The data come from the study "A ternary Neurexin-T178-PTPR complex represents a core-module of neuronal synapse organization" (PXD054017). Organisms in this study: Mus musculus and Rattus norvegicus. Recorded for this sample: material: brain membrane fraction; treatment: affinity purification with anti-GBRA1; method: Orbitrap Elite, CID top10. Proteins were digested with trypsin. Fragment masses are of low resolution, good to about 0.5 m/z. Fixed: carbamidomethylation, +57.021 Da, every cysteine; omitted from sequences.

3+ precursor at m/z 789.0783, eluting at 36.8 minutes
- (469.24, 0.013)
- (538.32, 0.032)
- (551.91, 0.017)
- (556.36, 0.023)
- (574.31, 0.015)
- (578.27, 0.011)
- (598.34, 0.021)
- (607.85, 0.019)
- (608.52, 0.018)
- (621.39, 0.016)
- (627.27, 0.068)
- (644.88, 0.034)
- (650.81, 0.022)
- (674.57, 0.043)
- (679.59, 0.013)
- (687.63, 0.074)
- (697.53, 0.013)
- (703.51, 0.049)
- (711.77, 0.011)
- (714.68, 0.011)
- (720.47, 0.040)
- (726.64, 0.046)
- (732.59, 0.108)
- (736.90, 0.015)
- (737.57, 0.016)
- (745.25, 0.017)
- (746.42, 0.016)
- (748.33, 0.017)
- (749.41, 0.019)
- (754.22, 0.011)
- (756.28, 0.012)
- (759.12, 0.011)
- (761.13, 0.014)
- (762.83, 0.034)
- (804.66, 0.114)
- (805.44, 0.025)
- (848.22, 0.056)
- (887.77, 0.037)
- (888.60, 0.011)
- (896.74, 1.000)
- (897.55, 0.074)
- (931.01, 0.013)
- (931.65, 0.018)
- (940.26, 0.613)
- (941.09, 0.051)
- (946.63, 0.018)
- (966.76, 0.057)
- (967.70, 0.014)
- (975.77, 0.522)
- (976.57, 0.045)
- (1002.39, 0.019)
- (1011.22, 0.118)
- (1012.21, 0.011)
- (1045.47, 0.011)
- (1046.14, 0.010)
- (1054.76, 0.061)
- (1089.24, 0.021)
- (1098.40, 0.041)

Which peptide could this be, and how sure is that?
GLSSAASPSPHGTLRPASLGSASTR
Estimated probability: 99%

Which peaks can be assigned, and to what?
b7-H2O	556.36
y14 2+	687.63
y23 3+	732.59
y16 2+	804.66
y17 2+	848.22
y18 2+	896.74
y19 2+	940.26
y20 2+	975.77
y21 2+	1011.22
y22 2+	1054.76
y23 2+	1098.40

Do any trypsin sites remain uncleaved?
No missed cleavages.